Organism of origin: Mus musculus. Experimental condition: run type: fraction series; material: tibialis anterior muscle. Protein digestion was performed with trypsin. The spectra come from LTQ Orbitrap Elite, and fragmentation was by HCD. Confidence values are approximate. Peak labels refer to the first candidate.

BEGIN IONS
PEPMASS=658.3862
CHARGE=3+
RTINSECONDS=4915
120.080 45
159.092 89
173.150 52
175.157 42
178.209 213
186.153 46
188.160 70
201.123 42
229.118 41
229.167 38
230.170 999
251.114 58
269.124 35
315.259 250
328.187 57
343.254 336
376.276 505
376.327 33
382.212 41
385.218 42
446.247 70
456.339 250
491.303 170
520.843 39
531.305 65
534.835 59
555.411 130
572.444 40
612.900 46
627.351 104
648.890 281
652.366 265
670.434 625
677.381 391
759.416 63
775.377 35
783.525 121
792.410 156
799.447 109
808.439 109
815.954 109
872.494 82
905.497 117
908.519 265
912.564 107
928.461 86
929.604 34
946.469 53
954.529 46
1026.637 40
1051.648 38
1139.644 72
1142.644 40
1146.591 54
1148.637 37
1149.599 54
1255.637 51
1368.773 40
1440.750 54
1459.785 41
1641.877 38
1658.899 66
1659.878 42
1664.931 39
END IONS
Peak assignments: 376.276 y1 +K[+229.1629], 491.303 y2 +D, 677.381 y3 +W, 792.410 y4 +D, 905.497 y5 +L, 531.305 y6 2+ +R, 652.366 y8 2+ +LE, 759.416 y10 2+ +VD, 815.954 y11 2+ +L, 343.254 b1 +[+229.1629]-I, 456.339 b2 +L, 555.411 b3 +V, 670.434 b4 +D, 783.525 b5 +L, 912.564 b6 +E, 534.835 b7 2+ +R, 648.890 b9 2+ +LD, 799.447 b11 2+ +WD, 775.377 y4-NH3, 1051.648 b7-NH3, 315.259 a1, 201.123 internal DL-CO, 229.118 internal DL, 328.187 internal LVD, 385.218 internal RLD, 159.092 Imm-W, 230.170 whole tag
Call: [+229.1629]-ILVDLERLDWDK[+229.1629], firm, 99%
Mods: a TMT 6/10/11-plex tag on the N-terminus and a TMT 6/10/11-plex tag on K12 | Molecular formula: C85[13C]8H151N19[15N]2O25 | Calculated monoisotopic mass: 1972.1399 Da | Error: -1.6 ppm | Backbone bonds with an ion: 11 of 11 | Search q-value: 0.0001 | Protein's organism: Mus musculus | Neutral mass: 1972.137 Da